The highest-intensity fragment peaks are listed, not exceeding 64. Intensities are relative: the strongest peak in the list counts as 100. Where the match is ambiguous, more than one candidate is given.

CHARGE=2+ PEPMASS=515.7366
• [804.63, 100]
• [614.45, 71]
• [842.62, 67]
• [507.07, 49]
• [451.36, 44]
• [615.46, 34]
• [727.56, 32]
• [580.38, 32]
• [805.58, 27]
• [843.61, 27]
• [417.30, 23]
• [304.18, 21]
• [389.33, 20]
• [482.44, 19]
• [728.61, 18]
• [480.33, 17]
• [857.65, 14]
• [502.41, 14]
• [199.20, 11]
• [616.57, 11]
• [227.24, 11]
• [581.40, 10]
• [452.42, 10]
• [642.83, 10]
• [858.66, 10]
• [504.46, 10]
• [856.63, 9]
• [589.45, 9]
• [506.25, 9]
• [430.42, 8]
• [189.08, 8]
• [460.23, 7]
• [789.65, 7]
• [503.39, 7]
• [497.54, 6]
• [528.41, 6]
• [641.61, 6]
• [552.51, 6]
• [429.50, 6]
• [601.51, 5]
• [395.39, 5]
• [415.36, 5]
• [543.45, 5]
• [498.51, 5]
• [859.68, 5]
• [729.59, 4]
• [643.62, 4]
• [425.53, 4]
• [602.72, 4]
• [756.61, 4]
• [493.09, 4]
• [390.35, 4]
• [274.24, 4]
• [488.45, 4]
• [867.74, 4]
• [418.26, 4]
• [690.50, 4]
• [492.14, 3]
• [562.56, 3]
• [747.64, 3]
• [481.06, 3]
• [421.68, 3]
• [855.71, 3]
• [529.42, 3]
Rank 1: GMDLYFER (prob. 0.99)
Mods: none
Elemental formula: C46H67N11O14S
Mass error: -0.3 ppm
Intensity explained: 52%
Bonds covered: 5 of 7
Observed mass: 1029.459 Da
Order not shown by the fragments: G1-M2, F6-E7
Fragment annotation: 304.18 is b3 | 389.33 is a4 | 417.30 is b4 | 418.26 is b4 iso1 | 451.36 is y3 | 452.42 is y3 iso1 | 507.07 is parent-H2O 2+ | 580.38 is b5 | 581.40 is b5 iso1 | 614.45 is y4 | 615.46 is y4 iso1 | 727.56 is y5 | 728.61 is y5 iso1 | 842.62 is y6 | 843.61 is y6 iso1 | 856.63 is b7

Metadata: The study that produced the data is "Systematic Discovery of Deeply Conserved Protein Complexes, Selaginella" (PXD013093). organism=Selaginella moellendorffii. Sample details: run type: fraction series; material: green tissue; extract: native protein extract, size exclusion chromatography; fraction: SEC fraction 23. The protease used was trypsin. Recorded on Orbitrap Fusion Lumos. Fragment tolerance: 0.5 m/z.